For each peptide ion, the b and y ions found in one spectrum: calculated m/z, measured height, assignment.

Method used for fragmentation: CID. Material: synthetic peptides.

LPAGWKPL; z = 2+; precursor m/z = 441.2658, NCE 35
211.144 80 b2
229.155 70 y2
282.181 30 b3
336.197 30 y6(2+)
339.203 20 b4
357.250 30 y3
375.719 40 b7(2+)
384.724 999 y7(2+)
525.282 40 b5
543.329 30 y4
600.350 80 y5
653.377 60 b6
671.388 230 y6
768.440 60 y7

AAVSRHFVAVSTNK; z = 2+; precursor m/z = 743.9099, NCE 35
261.156 40 y2
329.182 20 b4
362.203 80 y3
385.209 100 b7(2+)
433.243 20 y8(2+)
434.743 100 b8(2+)
449.235 340 y4
470.262 360 b9(2+)
485.283 180 b5
501.772 80 y9(2+)
519.796 240 b10(2+)
548.304 150 y5
563.312 110 b11(2+)
579.823 60 y10(2+)
613.836 30 b12(2+)
619.341 280 y6
622.342 110 b6
623.339 50 y11(2+)
670.857 120 b13(2+)
672.873 170 y12(2+)
708.391 310 y13(2+)
718.409 110 y7
769.410 120 b7
865.478 70 y8
868.479 490 b8
939.516 420 b9
1002.537 100 y9
1038.584 999 b10
1125.616 120 b11
1226.664 90 b12
1245.670 30 y11
1340.707 30 b13

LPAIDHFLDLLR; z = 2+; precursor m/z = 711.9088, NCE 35
211.144 10 b2
282.181 90 b3
288.203 30 y2
388.737 10 y6(2+)
395.265 40 b4
397.713 80 b7(2+)
401.287 270 y3
457.266 80 y7(2+)
510.292 140 b5
511.769 40 b9(2+)
514.780 60 y8(2+)
516.314 80 y4
568.311 30 b10(2+)
571.322 160 y9(2+)
606.840 340 y10(2+)
624.853 30 b11(2+)
629.398 170 y5
647.351 110 b6
655.367 999 y11(2+)
776.466 200 y6
794.420 70 b7
907.504 40 b8
913.525 390 y7
1022.531 240 b9
1028.552 370 y8
1135.615 50 b10
1141.636 170 y9
1212.674 130 y10
1248.699 80 b11
1309.726 20 y11

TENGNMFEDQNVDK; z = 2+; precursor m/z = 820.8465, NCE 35
262.140 117 y2
361.208 17 y3
402.162 50 b4
475.251 150 y4
516.205 117 b5
563.248 33 y9(2+)
603.310 183 y5
647.245 183 b6
648.780 50 y11(2+)
705.801 782 y12(2+)
718.337 433 y6
770.323 133 y13(2+)
794.314 183 b7
847.379 483 y7
923.356 83 b8
994.448 999 y8
1038.383 117 b9
1125.488 200 y9
1166.442 67 b10
1239.531 100 y10
1280.485 67 b11
1296.552 166 y11
1379.553 133 b12
1410.595 150 y12
1494.580 100 b13

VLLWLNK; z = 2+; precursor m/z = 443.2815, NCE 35
213.160 360 b2
261.156 30 y2
326.244 80 b3
337.205 50 y5(2+)
374.240 60 y3
393.747 20 y6(2+)
512.323 50 b4
560.319 220 y4
625.407 30 b5
673.403 999 y5
739.450 20 b6
786.487 50 y6

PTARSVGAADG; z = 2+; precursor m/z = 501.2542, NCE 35
191.066 90 y2
199.108 40 b2
262.103 50 y3
333.140 20 y4
335.188 20 b7(2+)
370.706 130 b8(2+)
390.162 60 y5
406.225 270 b9(2+)
426.246 60 b4
463.738 999 b10(2+)
489.230 40 y6
513.278 30 b5
576.262 10 y7
612.346 170 b6
669.368 70 b7
732.363 10 y8
740.405 200 b8
803.401 100 y9
811.442 200 b9
904.448 40 y10

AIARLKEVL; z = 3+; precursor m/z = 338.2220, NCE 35
132.102 82 y1
185.128 367 b2
379.250 41 y6(2+)
414.769 999 y7(2+)
441.282 775 b8(2+)
471.311 836 y8(2+)

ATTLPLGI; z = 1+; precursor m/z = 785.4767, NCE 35
302.207 10 y3
387.224 20 b4
399.260 999 y4
484.277 20 b5
512.344 60 y5
597.361 110 b6
613.392 40 y6
654.382 130 b7

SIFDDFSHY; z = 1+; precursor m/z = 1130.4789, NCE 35
319.140 84 y2
406.172 221 y3
463.219 21 b4
553.241 294 y4
578.246 53 b5
668.267 410 y5
725.314 84 b6
783.294 200 y6
812.346 116 b7
930.363 526 y7
949.405 999 b8
1043.447 21 y8

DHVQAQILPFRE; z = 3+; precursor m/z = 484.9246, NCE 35
274.645 170 y4(2+)
276.132 10 b5(2+)
396.704 639 b7(2+)
451.230 30 y3
453.246 919 b8(2+)
548.283 999 y4
551.257 30 b5
653.357 20 b11(2+)
661.367 150 y5
679.316 130 b6
774.451 60 y6
792.400 490 b7
905.484 50 b8

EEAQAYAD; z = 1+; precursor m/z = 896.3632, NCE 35
330.130 50 b3
458.188 40 b4
529.225 100 b5
567.241 40 y5
638.278 70 y6
692.289 490 b6
763.326 999 b7
767.321 20 y7

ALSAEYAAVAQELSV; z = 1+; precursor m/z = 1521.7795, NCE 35
575.304 80 y5
646.341 50 y6
706.341 40 b7
745.409 180 y7
777.378 140 b8
816.446 80 y8
876.446 500 b9
887.483 20 y9
947.483 320 b10
1050.547 20 y10
1075.542 160 b11
1204.584 939 b12
1250.626 10 y12
1317.668 999 b13
1337.658 10 y13
1404.701 699 b14

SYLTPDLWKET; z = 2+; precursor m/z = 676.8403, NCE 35
249.108 40 y2
251.103 210 b2
364.187 180 b3
377.203 260 y3
444.727 60 y7(2+)
465.234 440 b4
495.251 30 y8(2+)
551.793 100 y9(2+)
562.287 20 b5
563.282 140 y4
617.311 270 b10(2+)
633.324 20 y10(2+)
790.398 90 b7
791.393 50 y6
888.446 999 y7
976.477 190 b8
989.494 380 y8
1102.578 180 y9
1104.572 120 b9
1233.615 80 b10

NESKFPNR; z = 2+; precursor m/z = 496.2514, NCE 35
175.119 86 y1
244.093 344 b2
289.162 34 y2
303.648 17 b5(2+)
331.125 190 b3
352.174 52 b6(2+)
374.709 413 y6(2+)
386.215 706 y3
409.196 69 b7(2+)
439.230 224 y7(2+)
459.220 207 b4
533.283 999 y4
606.288 207 b5
661.378 276 y5
703.341 86 b6
748.410 689 y6
817.384 52 b7